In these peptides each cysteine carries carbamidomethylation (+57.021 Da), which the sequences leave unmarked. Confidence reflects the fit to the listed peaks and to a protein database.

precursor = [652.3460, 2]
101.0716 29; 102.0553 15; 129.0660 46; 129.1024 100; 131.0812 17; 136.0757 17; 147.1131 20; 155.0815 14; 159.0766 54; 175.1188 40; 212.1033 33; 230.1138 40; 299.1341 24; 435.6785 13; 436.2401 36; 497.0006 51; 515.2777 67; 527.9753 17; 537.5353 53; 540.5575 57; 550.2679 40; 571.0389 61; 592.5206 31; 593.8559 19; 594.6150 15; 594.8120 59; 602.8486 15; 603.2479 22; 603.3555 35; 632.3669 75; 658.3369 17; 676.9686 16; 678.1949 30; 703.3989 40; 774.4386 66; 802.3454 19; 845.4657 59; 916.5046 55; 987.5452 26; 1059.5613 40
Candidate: SAASAAAAAPVTSTK
Assignment confidence: confident, 99%
Alternative assignments: -
Modifications: none
Elemental formula: C54H94N16O21
Theoretical neutral mass: 1302.6779 Da
Matched intensity: 44%
Bonds covered: 10 of 14
From protein: Uncharacterized protein (Tb10.6k15.0480, Q389Z3)
Residues: 9-23
Organism: Trypanosoma brucei
Measured neutral mass: 1302.677 Da
Peptide ends: one end was not made by the enzyme
Order not shown by the fragments: S1-A2, P10-V11, T12-T14
Ion assignments: y1-H2O at 129.10; y6 at 632.37; y8 at 774.44; y9 at 845.47; y10 at 916.50; b2 at 159.08; b3 at 230.11; y7 at 703.40; y4 at 436.24; b3-H2O at 212.10; y11 at 987.55; b4-H2O at 299.13; y1 at 147.11; a2 at 131.08

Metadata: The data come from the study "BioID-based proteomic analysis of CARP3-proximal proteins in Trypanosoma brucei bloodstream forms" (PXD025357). Organism(s): Trypanosoma brucei. Cleavage enzyme: trypsin. The mass spectrometer used for acquisition was Q Exactive. Peaks come from MaxQuant's processed lists, in which most multiply charged fragments are given as 1+.